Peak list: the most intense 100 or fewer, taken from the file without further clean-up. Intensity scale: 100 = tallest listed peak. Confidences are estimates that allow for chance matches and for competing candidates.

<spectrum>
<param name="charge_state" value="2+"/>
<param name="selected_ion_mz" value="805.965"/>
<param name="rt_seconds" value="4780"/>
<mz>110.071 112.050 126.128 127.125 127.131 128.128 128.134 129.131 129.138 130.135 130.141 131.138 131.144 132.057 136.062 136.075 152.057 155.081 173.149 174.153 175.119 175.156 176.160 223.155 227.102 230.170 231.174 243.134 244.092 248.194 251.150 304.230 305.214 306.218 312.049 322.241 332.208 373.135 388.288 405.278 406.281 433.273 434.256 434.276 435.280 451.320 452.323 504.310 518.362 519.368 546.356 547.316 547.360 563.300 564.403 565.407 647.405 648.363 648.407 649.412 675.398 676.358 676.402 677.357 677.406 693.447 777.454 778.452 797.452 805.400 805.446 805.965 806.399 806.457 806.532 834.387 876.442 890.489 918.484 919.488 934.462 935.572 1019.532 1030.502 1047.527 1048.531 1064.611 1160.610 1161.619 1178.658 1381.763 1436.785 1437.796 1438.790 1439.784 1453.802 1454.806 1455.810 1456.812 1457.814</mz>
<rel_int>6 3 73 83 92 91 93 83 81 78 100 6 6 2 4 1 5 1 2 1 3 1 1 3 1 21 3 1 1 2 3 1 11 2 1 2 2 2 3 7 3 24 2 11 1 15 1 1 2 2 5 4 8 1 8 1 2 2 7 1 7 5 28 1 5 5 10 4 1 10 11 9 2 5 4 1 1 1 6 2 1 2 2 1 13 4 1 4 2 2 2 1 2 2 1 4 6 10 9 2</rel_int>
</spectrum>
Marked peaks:
m/z 451.32: y1 +K[TMTpro]
m/z 564.40: y2 +I
m/z 693.45: y3 +E
m/z 935.57: y5 +EL
m/z 1064.61: y6 +E
m/z 1178.66: y7 +N
m/z 433.27: b1 +[TMTpro]-Q
m/z 547.32: b2 +N
m/z 676.36: b3 +E
m/z 918.48: b5 +EL
m/z 1047.53: b6 +E
m/z 1160.61: b7 +I
m/z 1030.50: b6-NH3
m/z 405.28: a1
m/z 648.36: a3
m/z 890.49: a5
m/z 1019.53: a6
m/z 797.45: p-NH3++
m/z 805.97: p++
m/z 373.14: int(NEE)
m/z 305.21: whole tag
m/z 126.13: reporter
m/z 127.13: reporter
m/z 127.13: reporter
m/z 128.13: reporter
m/z 128.13: reporter
m/z 129.13: reporter
m/z 129.14: reporter
m/z 130.14: reporter
m/z 130.14: reporter
m/z 131.14: reporter
m/z 131.14: reporter
m/z 306.22: whole tag M+1
m/z 406.28: a1 M+1
m/z 434.28: b1 M+1
m/z 435.28: b1 M+2
m/z 452.32: y1 M+1
m/z 565.41: y2 M+1
m/z 677.36: b3 M+1
m/z 919.49: b5 M+1
m/z 1048.53: b6 M+1
m/z 1161.62: b7 M+1
Putative peptide: [TMTpro]-QNEELEIK[TMTpro] (confidence 0.99)
Modified residues: a TMTpro tag on the N-terminus and a TMTpro tag on K8
Theoretical neutral mass: 1609.9172 Da
Matched intensity: 80%
Cleavages seen: 6 of 7
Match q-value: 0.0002
Source protein: RalA-binding protein 1 (RALBP1, Q15311)
Location: 562-569
Organism: Homo sapiens

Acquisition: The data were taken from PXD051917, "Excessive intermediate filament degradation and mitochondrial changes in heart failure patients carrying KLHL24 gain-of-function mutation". In terms of species, the sample is from Homo sapiens. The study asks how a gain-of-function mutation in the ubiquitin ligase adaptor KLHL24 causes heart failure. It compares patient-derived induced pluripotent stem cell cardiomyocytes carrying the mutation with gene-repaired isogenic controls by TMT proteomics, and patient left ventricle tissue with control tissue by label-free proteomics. Proteolytic enzyme: trypsin. Tandem mass spectra were obtained on Orbitrap Exploris 480 by means of HCD fragmentation.